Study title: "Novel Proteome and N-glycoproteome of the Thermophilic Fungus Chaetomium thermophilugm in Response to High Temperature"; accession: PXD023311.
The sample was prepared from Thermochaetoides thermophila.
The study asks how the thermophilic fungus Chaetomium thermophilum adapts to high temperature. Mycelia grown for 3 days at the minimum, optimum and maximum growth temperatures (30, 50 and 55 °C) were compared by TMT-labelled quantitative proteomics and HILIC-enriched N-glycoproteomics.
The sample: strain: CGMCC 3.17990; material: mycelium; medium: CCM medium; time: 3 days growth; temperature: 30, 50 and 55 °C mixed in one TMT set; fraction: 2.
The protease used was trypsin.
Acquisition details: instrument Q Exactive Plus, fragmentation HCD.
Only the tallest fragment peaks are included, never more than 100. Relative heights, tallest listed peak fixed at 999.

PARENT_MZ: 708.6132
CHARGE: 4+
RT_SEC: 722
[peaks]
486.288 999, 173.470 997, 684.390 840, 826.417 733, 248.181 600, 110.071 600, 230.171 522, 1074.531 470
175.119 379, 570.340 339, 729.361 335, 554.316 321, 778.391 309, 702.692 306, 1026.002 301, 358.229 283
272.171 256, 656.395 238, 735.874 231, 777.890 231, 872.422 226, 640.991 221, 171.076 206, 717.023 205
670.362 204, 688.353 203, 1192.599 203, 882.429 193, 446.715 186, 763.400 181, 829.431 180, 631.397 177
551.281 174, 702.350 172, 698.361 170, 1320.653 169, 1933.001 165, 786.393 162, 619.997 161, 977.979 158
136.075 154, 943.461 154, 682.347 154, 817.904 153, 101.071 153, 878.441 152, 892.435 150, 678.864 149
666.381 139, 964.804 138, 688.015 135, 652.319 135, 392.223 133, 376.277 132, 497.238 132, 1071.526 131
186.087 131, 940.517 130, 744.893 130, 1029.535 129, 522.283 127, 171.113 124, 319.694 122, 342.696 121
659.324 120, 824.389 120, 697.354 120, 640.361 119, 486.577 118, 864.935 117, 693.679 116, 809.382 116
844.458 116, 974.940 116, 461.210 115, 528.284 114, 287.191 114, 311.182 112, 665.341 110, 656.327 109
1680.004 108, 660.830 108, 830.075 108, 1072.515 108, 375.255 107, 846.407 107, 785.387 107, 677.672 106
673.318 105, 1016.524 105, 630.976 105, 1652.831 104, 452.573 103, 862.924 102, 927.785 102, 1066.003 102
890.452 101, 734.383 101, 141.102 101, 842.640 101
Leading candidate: [+229.1629]-QQPTPPSSQPPHQYGQHHGQIPR (confident, 99%)
Theoretical neutral mass: 2830.4214 Da | Error: +0.8 ppm | Explained intensity: 44% | Backbone bonds with an ion: 15 of 22 | Protein: non-specific serine/threonine protein kinase (CTHT_0044110, G0S907) | Protein's organism: Chaetomium thermophilum | Order not fixed by the main ion series: P3-T4, P6-S8, G15-Q16, G19-I21
Fragment assignments:
101.071,imm. Q
110.071,imm. H
136.075,imm. Y
175.119,y1
230.171,cleaved tag
272.171,y2
358.229,b1
486.288,b2
486.577,y12^3
497.238,internal PPSSQ
551.281,y14^3
570.340,y5
652.319,y11-NH3^2
656.395,a4
660.830,y11^2
666.381,b4-H2O
684.390,b4
729.361,y12^2
777.890,y13^2
778.391,y13^2 M+1
817.904,y14-NH3^2
826.417,y14^2
844.458,y7
890.452,y15^2
1026.002,y18^2
1029.535,y9
1066.003,y19-NH3^2
1074.531,y19^2
1192.599,y10
1320.653,y11